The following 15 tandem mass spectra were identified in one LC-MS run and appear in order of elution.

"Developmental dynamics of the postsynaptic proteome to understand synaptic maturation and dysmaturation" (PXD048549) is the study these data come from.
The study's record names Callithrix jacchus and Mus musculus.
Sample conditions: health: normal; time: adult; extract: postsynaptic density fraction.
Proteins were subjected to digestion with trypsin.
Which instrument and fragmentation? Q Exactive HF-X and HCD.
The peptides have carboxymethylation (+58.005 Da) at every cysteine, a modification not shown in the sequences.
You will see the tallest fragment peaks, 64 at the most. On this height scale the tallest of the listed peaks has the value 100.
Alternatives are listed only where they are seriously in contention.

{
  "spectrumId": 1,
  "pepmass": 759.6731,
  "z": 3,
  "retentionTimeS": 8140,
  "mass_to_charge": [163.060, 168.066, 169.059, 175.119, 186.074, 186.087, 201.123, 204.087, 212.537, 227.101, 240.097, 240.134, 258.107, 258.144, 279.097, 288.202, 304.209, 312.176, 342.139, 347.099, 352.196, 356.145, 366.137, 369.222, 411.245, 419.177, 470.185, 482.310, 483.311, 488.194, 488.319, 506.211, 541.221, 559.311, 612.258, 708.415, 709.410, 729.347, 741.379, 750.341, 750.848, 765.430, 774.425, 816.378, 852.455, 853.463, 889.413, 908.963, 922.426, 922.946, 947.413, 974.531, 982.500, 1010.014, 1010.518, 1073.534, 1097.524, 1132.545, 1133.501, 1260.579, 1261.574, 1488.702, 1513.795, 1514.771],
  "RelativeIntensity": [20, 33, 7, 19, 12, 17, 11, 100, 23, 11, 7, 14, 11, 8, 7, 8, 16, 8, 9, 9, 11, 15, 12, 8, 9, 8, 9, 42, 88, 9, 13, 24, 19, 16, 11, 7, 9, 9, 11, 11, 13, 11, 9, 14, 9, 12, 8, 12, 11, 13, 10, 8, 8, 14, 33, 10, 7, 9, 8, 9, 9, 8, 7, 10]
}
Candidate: ANCSPEEPCQQTVSKPEVSK
Est. probability: 90%
Modified residues: only the fixed ones | Molecular formula: C92H149N25O38S2 | Protein: Proline rich transmembrane protein 2 (PRRT2, F7BIC3) | Species: Callithrix jacchus | Measured neutral mass: 2275.997 Da | Residues the ladder does not order: A1-N2, P5-E7, P8-Q11, T12-V13, S14-K15, P16-K20
Peak annotations:
| m/z | ion |
|---|---|
| 186.09 | b2 |
| 559.31 | y5 |
| 922.43 | y16^2 |
| 774.43 | y7 |
| 347.10 | b3 |
| 1488.70 | y13 |
| 974.53 | y9 |
| 169.06 | b2-NH3 |

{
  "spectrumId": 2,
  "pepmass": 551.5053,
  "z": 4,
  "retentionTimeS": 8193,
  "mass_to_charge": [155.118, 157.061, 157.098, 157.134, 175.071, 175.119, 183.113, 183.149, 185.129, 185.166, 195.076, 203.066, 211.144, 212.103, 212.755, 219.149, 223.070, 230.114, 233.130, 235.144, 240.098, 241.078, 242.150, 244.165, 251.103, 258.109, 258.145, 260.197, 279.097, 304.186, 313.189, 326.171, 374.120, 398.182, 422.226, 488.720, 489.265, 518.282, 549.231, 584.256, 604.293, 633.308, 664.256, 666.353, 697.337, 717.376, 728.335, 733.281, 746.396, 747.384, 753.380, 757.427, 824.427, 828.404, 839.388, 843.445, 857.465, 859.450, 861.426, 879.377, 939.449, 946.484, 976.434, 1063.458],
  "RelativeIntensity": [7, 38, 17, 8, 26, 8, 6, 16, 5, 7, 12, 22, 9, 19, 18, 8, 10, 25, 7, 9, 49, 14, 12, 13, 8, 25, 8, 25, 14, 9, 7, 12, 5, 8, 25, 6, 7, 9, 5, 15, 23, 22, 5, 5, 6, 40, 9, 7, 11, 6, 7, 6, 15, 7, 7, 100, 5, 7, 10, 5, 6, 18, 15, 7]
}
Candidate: SDPYHATTGPLSPSKDCGSPK
Est. probability: 90%
Modified residues: only the fixed ones | Molecular formula: C93H143N25O35S | Measured neutral mass: 2201.992 Da | Residues the ladder does not order: S1-D2, P3-L11, S14-K15, C17-S19, P20-K21
Peak annotations:
| m/z | ion |
|---|---|
| 175.07 | a2 |
| 203.07 | b2 |
| 157.10 | y3-H2O^2 |
| 976.43 | y9 |
| 244.17 | y2 |
| 313.19 | y3-H2O |
| 1063.46 | y10 |
| 488.72 | y9^2 |
| 664.26 | y6 |
| 549.23 | y5 |
| 879.38 | y8 |
Likely interfering peptide: GVTQIDNDLK, charge 2, m/z 551.79; its peaks: b3 258.15, y2 260.20, y4 489.27, y5 604.29, y6 717.38

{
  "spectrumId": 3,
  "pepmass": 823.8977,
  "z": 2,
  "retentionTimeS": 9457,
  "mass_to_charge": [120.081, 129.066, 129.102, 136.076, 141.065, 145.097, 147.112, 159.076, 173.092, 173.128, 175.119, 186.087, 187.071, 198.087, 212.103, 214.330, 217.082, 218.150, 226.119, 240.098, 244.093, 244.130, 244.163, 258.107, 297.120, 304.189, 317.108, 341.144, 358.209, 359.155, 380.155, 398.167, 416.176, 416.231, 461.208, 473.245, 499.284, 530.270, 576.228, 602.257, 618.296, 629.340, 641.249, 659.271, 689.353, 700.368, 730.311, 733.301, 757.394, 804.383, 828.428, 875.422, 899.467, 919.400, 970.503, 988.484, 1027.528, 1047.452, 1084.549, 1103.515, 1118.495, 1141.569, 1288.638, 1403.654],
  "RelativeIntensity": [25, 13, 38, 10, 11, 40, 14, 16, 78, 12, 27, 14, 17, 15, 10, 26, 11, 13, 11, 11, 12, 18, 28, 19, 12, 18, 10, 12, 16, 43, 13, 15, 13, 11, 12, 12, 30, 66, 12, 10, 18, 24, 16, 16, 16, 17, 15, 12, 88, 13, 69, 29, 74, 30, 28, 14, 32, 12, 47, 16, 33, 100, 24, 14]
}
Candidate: DKKAEGAGTEEEGTPK
Est. probability: 90%
Modified residues: none | Molecular formula: C67H111N19O29 | Protein: Brain acid soluble protein 1 (Basp1, Q91XV3) | Species: Mus musculus | Measured neutral mass: 1645.781 Da | Residues the ladder does not order: D1-K2, K3-A7, T9-T14
Peak annotations:
| m/z | ion |
|---|---|
| 757.39 | b8 |
| 129.10 | y1-H2O |
| 244.16 | y2 |
| 244.13 | b2 |
| 700.37 | b7 |
| 147.11 | y1 |
| 1403.65 | b14 |
| 226.12 | b2-H2O |

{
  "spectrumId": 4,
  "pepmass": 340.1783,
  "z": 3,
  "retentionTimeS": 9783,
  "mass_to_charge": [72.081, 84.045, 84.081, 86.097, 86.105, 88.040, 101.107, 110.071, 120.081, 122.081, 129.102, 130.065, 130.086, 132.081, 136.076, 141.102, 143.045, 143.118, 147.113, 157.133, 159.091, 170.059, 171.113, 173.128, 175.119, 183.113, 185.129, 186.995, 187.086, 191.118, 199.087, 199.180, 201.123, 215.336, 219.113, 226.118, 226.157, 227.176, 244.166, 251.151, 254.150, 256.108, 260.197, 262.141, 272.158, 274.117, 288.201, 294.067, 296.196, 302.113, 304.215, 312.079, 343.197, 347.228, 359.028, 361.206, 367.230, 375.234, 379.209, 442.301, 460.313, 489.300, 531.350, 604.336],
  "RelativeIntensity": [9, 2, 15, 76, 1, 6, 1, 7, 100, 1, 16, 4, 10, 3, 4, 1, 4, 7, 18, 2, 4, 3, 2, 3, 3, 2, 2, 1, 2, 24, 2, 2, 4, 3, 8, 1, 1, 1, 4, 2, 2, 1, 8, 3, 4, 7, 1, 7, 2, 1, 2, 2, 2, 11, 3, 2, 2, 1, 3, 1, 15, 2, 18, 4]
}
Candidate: DWLDKVDK
Est. probability: 99%
Modified residues: none | Molecular formula: C46H71N11O15 | Measured neutral mass: 1017.513 Da | Residues the ladder does not order: D1-W2
Peak annotations:
| m/z | ion |
|---|---|
| 86.10 | imm L/I |
| 147.11 | y1 |
| 129.10 | y1-H2O |
| 84.08 | imm K-NH3 |
| 130.09 | y1-NH3 |
| 72.08 | imm V |
| 274.12 | a2 |
| 88.04 | a1 |
| 159.09 | imm W |
| 604.34 | y5 |
| 262.14 | y2 |
| 361.21 | y3 |
| 489.30 | y4 |
| 343.20 | y3-H2O |
| 101.11 | imm K |
| 302.11 | b2 |

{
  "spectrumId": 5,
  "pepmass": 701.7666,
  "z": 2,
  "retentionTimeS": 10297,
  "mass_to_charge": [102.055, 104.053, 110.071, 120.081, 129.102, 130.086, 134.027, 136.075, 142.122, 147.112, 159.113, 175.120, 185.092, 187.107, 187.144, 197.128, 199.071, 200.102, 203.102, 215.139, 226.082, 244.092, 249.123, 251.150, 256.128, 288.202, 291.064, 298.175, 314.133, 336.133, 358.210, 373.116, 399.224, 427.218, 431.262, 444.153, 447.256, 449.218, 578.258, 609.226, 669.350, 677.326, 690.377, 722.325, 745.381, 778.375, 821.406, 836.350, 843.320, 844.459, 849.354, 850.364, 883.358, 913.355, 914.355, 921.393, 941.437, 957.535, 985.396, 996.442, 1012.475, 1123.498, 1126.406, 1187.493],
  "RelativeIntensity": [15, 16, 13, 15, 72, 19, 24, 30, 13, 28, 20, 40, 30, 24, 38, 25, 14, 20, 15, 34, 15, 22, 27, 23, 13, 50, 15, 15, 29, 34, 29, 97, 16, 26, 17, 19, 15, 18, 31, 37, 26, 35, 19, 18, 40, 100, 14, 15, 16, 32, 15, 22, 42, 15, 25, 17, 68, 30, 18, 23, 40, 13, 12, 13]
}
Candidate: EFCENLSADCR
Est. probability: 90%
Modified residues: only the fixed ones | Molecular formula: C55H83N15O24S2 | Measured neutral mass: 1401.519 Da | Residues the ladder does not order: E1-F2, C3-E4, S7-D9
Peak annotations:
| m/z | ion |
|---|---|
| 175.12 | y1 |
| 609.23 | y5 |
| 336.13 | y2 |
| 249.12 | a2 |
| 722.33 | y6 |
| 120.08 | imm F |
| 102.06 | a1 |
| 836.35 | y7 |
| 1126.41 | y9 |

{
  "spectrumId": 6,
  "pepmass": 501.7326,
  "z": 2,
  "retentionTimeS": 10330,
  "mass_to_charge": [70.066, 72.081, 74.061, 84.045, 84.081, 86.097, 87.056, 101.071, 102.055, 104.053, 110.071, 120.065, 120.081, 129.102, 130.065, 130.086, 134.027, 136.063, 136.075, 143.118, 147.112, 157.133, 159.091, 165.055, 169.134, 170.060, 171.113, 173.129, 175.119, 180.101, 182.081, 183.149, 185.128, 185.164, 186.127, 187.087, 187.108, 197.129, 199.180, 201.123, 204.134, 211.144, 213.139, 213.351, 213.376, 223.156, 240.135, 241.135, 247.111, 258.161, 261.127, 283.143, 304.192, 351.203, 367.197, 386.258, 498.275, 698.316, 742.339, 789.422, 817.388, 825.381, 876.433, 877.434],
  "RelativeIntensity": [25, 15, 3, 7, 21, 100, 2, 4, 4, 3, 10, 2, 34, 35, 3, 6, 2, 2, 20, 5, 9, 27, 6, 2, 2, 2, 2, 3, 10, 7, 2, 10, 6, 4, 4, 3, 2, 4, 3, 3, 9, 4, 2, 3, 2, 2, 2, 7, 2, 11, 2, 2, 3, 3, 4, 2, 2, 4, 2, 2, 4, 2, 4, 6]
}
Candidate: IM(ox)EDFFGK
Est. probability: 99%
Modified residues: oxidation on M2 | Molecular formula: C46H67N9O14S | Protein: Versican core protein (VCAN, F7ECL4) | Species: Callithrix jacchus | Measured neutral mass: 1001.451 Da | Residues the ladder does not order: I1-M2, E3-D4
Peak annotations:
| m/z | ion |
|---|---|
| 86.10 | imm L/I |
| 129.10 | y1-H2O |
| 120.08 | imm F |
| 84.08 | imm K-NH3 |
| 147.11 | y1 |
| 204.13 | y2 |
| 84.05 | imm E-H2O |
| 130.09 | y1-NH3 |
| 197.13 | b2-CH4SO |
| 102.06 | imm E |
| 104.05 | imm M |
| 351.20 | y3 |
| 742.34 | y6 |
| 825.38 | y7-CH4SO |
| 187.11 | y2-NH3 |
| 498.28 | y4 |
| 261.13 | b2 |

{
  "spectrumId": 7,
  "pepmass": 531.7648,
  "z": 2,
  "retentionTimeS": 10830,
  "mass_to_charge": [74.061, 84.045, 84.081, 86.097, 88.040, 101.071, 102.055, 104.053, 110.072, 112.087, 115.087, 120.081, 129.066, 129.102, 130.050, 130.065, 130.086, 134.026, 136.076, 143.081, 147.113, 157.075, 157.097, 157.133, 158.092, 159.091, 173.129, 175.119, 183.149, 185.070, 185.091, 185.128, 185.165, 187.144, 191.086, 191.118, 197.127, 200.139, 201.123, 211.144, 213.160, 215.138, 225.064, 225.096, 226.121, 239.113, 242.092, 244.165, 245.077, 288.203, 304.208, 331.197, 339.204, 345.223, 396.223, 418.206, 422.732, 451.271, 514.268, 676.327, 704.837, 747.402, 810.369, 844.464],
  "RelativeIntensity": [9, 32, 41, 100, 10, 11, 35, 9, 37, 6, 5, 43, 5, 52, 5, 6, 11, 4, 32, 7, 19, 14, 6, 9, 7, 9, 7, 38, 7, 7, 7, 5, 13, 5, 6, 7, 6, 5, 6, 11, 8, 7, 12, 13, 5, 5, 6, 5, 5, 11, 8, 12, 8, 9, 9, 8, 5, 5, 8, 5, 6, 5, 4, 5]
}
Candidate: SMPSLDLSGR
Est. probability: 90%
Modified residues: none | Molecular formula: C43H75N13O16S | Protein: Sorbin and SH3 domain containing 1 (SORBS1, F7IA03) | Species: Callithrix jacchus | Measured neutral mass: 1061.515 Da | Residues the ladder does not order: S1-M2, S4-G9
Peak annotations:
| m/z | ion |
|---|---|
| 86.10 | imm L/I |
| 175.12 | y1 |
| 88.04 | imm D |
| 104.05 | imm M |
| 158.09 | y1-NH3 |
| 112.09 | imm R-NH3 |
| 191.09 | a2 |
| 422.73 | y8^2 |
| 844.46 | y8 |
| 747.40 | y7 |

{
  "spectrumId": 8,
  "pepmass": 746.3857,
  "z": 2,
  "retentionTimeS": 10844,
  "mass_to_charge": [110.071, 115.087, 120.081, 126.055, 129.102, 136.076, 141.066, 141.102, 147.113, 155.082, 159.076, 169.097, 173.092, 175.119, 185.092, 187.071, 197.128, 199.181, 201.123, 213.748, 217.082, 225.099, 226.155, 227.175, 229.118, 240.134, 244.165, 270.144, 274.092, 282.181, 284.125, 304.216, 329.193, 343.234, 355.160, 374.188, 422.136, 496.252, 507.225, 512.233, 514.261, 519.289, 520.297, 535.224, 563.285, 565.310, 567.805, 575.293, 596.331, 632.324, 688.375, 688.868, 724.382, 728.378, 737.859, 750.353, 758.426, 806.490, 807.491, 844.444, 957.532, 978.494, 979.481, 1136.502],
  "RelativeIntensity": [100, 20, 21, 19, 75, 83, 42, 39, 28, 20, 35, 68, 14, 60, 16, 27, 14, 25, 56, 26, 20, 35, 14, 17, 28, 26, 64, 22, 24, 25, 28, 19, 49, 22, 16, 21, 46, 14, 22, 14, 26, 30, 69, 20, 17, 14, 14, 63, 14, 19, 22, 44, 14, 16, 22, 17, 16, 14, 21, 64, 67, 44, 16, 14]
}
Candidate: CPYIIGTTNQPVK
Est. probability: 85%
Next best: CPYIIGTTNQVPK [5%]
The order of two neighbouring residues is in doubt.
Modified residues: only the fixed ones | Molecular formula: C66H106N16O21S | Measured neutral mass: 1490.757 Da | Residues the ladder does not order: C1-Y3, G6-Q10, P11-V12
Peak annotations under the best match:
| m/z | ion |
|---|---|
| 136.08 | imm Y |
| 129.10 | y1-H2O |
| 957.53 | y9 |
| 844.44 | y8 |
| 422.14 | b3 |
| 147.11 | y1 |
| 507.23 | a4 |
| 343.23 | y3 |
| 737.86 | precursor-NH3^2 |
| 535.22 | b4 |

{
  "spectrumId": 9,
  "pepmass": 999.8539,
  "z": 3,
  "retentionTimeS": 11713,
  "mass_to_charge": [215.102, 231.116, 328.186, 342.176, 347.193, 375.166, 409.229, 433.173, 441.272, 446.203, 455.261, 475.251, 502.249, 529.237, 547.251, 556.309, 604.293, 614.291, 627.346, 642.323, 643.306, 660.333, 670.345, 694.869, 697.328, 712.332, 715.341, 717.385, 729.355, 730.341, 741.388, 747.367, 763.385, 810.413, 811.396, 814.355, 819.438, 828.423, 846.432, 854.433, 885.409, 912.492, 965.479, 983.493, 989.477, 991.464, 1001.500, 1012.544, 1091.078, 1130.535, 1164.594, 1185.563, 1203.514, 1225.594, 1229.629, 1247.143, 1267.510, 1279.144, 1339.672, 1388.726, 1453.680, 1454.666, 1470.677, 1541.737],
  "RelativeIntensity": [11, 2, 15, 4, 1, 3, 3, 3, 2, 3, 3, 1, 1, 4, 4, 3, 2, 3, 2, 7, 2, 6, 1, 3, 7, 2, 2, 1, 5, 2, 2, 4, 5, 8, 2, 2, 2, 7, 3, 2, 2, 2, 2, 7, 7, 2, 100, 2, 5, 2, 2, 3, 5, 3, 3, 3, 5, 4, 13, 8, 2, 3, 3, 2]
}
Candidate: DVLITQM(ox)GTAQSVGLKPGPVPEPGAEPHR
Est. probability: 90%
Modified residues: oxidation on M7 | Molecular formula: C130H213N37O42S | Protein: Bassoon presynaptic cytomatrix protein (BSN, F6T4B8) | Species: Callithrix jacchus | Measured neutral mass: 2996.540 Da | Residues the ladder does not order: D1-V2, T5-Q6, G8-Q11, S12-V13, G14-K16, P17-V20, P21-E22, P23-E26, P27-R29
Peak annotations:
| m/z | ion |
|---|---|
| 328.19 | b3 |
| 1339.67 | y13 |
| 215.10 | b2 |
| 989.48 | y9 |
| 763.39 | y7 |
| 1091.08 | y22^2 |
| 1279.14 | y25^2 |
| 1225.59 | y12-NH3 |
| 409.23 | y3 |
| 1247.14 | y25-CH4SO^2 |
| 441.27 | b4 |
| 1164.59 | y23^2 |
| 819.44 | y16^2 |
| 912.49 | y18^2 |
| 670.35 | y13^2 |

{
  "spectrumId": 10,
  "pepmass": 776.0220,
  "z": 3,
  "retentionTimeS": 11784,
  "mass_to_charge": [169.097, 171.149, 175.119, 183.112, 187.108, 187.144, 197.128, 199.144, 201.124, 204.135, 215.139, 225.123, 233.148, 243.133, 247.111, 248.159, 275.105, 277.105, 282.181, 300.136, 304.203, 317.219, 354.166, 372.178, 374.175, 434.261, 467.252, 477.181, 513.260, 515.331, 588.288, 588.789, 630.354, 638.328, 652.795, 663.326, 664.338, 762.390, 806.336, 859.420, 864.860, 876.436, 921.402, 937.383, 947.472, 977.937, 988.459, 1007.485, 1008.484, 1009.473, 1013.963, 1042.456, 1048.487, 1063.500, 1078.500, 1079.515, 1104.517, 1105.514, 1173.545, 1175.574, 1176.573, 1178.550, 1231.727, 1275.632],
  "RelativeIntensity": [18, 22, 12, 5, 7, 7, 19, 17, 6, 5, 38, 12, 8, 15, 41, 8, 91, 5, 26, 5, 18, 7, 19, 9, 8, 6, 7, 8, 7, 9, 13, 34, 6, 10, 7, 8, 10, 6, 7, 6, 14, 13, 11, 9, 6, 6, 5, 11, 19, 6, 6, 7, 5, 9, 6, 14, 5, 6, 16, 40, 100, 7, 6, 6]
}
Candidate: EIELLCQEHGQENDDLVQR
Est. probability: 99%
Modified residues: only the fixed ones | Molecular formula: C95H152N28O38S | Measured neutral mass: 2325.044 Da | Residues the ladder does not order: E1-I2, C6-H9, G10-Q11, N13-D14, L16-Q18
Peak annotations:
| m/z | ion |
|---|---|
| 215.14 | a2 |
| 354.17 | b3-H2O |
| 1173.55 | y10 |
| 243.13 | b2 |
| 864.86 | y14^2 |
| 225.12 | b2-H2O |
| 175.12 | y1 |
| 921.40 | y15^2 |
| 515.33 | y4 |
| 372.18 | b3 |
| 467.25 | b4-H2O |
| 1042.46 | y17^2 |
| 859.42 | y7 |
| 630.35 | y5 |
| 977.94 | y16^2 |
| 988.46 | y8 |
Likely interfering peptide: LCVPAMNVNDSVTK, charge 2, m/z 774.87; its peaks: y2 248.16, b2 275.11, b3 374.18, y4 434.26, y6 663.33, y7 762.39, y8 876.44

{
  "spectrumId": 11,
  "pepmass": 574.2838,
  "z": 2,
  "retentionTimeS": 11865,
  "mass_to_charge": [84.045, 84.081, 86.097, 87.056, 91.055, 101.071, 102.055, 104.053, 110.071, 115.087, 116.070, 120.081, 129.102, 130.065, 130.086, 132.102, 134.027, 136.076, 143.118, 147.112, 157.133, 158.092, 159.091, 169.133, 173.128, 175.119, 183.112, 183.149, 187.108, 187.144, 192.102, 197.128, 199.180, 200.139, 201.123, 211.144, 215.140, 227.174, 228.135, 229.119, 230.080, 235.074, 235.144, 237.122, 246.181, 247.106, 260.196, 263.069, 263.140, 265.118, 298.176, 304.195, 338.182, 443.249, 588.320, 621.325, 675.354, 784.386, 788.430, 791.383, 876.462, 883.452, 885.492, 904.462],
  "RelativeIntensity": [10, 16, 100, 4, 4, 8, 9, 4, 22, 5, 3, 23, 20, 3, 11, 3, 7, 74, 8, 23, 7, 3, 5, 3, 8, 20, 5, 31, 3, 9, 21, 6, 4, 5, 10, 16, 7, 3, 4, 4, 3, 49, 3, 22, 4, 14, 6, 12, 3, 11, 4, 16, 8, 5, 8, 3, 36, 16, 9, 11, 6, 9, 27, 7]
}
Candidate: TCPLSWVQR
Est. probability: 99%
Modified residues: only the fixed ones | Molecular formula: C50H78N14O15S | Measured neutral mass: 1146.553 Da | Residues the ladder does not order: T1-C2, W6-Q8
Peak annotations:
| m/z | ion |
|---|---|
| 86.10 | imm L/I |
| 235.07 | a2 |
| 675.35 | y5 |
| 885.49 | y7 |
| 175.12 | y1 |
| 263.07 | b2 |
| 84.05 | imm Q-NH3 |
| 788.43 | y6 |
| 588.32 | y4 |
| 101.07 | imm Q |
| 338.18 | y5^2 |
| 443.25 | y7^2 |
| 159.09 | imm W |
| 298.18 | internal PLS |
| 158.09 | y1-NH3 |

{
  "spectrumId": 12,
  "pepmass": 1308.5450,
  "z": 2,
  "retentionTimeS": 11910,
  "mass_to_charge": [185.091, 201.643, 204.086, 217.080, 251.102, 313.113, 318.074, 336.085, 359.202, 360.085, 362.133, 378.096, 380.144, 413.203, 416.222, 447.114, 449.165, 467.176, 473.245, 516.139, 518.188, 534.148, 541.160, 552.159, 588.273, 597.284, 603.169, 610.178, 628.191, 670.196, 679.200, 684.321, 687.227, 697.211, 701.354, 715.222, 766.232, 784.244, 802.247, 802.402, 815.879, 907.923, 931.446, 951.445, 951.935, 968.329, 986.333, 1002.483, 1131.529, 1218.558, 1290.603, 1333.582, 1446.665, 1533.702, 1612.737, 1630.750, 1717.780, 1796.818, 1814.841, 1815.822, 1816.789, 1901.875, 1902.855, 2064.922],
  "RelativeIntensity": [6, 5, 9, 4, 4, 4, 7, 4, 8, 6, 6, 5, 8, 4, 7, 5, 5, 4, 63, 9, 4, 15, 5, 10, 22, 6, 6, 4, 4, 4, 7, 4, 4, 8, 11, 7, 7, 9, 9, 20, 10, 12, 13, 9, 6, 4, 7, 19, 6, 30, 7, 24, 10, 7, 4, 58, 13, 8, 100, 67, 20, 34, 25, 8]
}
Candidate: SSCSEYSPSPSLDSEAETLDGGPSR
Est. probability: 99%
Modified residues: only the fixed ones | Molecular formula: C105H162N28O48S | Protein: Bassoon presynaptic cytomatrix protein (BSN, F6T4B8) | Species: Callithrix jacchus | Measured neutral mass: 2615.075 Da | Residues the ladder does not order: S1-C3, S4-E5, P23-R25
Peak annotations:
| m/z | ion |
|---|---|
| 1814.84 | y18 |
| 473.25 | y5 |
| 1630.75 | y16 |
| 1901.88 | y19 |
| 1218.56 | y12 |
| 1333.58 | y13 |
| 588.27 | y6 |
| 802.40 | y8 |
| 1002.48 | y10 |
| 534.15 | b5-H2O |
| 931.45 | y9 |
| 1717.78 | y17 |
| 907.92 | y18^2 |
| 701.35 | y7 |
| 815.88 | y16^2 |
| 552.16 | b5 |
| 1446.67 | y14 |
| 802.25 | b7 |
| 784.24 | b7-H2O |
| 951.45 | y19^2 |
| 380.14 | internal SEY |
| 359.20 | y3 |
| 697.21 | b6-H2O |
| 1796.82 | y18-H2O |
| 2064.92 | y20 |
| 715.22 | b6 |
| 318.07 | b3-H2O |
| 416.22 | y4 |
| 986.33 | b9 |
| 1533.70 | y15 |
| 1131.53 | y11 |
| 597.28 | internal PSPSLD |
| 360.09 | internal CSE-H2O |
| 362.13 | internal SEY-H2O |
| 185.09 | internal SP |
| 378.10 | internal CSE |
| 541.16 | internal CSEY |
| 968.33 | b9-H2O |
| 217.08 | internal SE |
| 413.20 | internal PSLD |
| 336.09 | b3 |
| 467.18 | internal SEYS |
| 1612.74 | y16-H2O |
| 251.10 | internal YS |
| 687.23 | a6 |

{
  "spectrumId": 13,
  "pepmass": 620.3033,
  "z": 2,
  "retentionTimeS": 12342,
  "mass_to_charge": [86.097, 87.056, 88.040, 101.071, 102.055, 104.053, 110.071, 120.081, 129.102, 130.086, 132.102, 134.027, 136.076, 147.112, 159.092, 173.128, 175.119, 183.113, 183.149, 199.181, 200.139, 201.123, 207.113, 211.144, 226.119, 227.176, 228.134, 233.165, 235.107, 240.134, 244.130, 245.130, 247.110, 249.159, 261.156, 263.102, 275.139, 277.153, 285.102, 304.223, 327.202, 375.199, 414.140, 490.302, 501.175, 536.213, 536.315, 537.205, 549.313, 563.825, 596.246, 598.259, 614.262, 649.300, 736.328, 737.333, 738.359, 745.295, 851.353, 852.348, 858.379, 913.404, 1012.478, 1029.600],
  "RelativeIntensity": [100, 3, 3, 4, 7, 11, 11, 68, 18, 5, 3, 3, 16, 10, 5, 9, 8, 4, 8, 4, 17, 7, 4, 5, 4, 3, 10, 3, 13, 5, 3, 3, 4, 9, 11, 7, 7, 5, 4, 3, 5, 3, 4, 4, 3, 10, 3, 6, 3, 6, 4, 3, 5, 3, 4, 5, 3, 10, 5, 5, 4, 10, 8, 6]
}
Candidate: NLVCTDLFTR
Est. probability: 90%
Modified residues: only the fixed ones | Molecular formula: C53H86N14O18S | Measured neutral mass: 1238.592 Da | Residues the ladder does not order: N1-L2, C4-D6, L7-T9
Peak annotations:
| m/z | ion |
|---|---|
| 86.10 | imm L/I |
| 120.08 | imm F |
| 200.14 | a2 |
| 228.13 | b2 |
| 913.40 | y7 |
| 175.12 | y1 |
| 1012.48 | y8 |
| 327.20 | b3 |
| 88.04 | imm D |
| 87.06 | a1 |
| 536.32 | y4 |
Likely interfering peptide: MHESLM(ox)LFDSICNNK, charge 3, m/z 619.27; its peaks: y1 147.11, y2 261.16, y3 375.20, y4 536.21, y5 649.30, y6 736.33, b6 745.30, y7 851.35, b7 858.38

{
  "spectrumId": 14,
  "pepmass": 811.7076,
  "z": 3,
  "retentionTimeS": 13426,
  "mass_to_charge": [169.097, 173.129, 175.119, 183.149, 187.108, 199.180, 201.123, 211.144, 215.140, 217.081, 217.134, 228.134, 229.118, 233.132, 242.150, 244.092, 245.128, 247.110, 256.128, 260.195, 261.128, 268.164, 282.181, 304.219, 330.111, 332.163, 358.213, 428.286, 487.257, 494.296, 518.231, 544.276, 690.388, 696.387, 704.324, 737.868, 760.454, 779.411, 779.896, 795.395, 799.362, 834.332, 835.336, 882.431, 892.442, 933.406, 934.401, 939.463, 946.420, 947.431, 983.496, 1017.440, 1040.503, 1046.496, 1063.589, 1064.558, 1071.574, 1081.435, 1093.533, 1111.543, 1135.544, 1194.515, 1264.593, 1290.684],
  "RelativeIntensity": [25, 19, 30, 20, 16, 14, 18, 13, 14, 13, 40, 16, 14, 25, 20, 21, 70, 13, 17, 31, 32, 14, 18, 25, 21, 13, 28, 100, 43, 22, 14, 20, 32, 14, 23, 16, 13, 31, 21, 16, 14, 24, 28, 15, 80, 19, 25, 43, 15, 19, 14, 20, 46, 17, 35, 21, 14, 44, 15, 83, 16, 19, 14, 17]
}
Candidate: VSCLGVTDDGM(ox)AVATGSWDSFLK
Est. probability: 90%
Modified residues: oxidation on M11 | Molecular formula: C104H161N25O38S2 | Measured neutral mass: 2432.101 Da | Residues the ladder does not order: V1-S2, C3-G5, V6-V13, W18-D19, S20-F21, L22-K23
Peak annotations:
| m/z | ion |
|---|---|
| 1111.54 | y10 |
| 1040.50 | y9 |
| 939.46 | y8 |
| 260.20 | y2 |
| 169.10 | b2-H2O |
| 494.30 | y4 |
| 330.11 | b3-H2O |
| 242.15 | internal AVA |
| 795.40 | y6 |
| 187.11 | b2 |
| 882.43 | y7 |
| 1093.53 | y10-H2O |
| 518.23 | b5 |

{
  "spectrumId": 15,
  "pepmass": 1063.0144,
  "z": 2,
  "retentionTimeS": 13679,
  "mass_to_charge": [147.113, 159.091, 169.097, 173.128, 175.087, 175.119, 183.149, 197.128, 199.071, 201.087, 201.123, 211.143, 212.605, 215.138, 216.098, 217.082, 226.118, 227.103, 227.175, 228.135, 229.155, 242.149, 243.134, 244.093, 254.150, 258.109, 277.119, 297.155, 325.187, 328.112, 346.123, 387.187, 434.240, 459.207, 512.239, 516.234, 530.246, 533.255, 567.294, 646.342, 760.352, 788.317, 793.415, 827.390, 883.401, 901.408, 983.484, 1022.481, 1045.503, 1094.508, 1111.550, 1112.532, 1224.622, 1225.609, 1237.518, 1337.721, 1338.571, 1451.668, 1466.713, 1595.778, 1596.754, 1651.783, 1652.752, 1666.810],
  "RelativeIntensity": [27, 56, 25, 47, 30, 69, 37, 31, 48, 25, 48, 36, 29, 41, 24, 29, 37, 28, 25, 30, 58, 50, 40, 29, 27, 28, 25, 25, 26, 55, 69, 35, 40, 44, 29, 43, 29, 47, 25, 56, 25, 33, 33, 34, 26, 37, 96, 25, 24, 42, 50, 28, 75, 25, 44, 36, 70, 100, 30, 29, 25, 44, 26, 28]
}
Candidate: AMSIASILTNTMEELEESR
Est. probability: 90%
Modified residues: none | Molecular formula: C87H149N23O34S2 | Measured neutral mass: 2124.014 Da | Residues the ladder does not order: A1-A5, S6-I7, T9-S18
Peak annotations:
| m/z | ion |
|---|---|
| 1451.67 | y12 |
| 1338.57 | y11 |
| 175.12 | y1 |
| 1651.78 | y14 |
| 175.09 | a2 |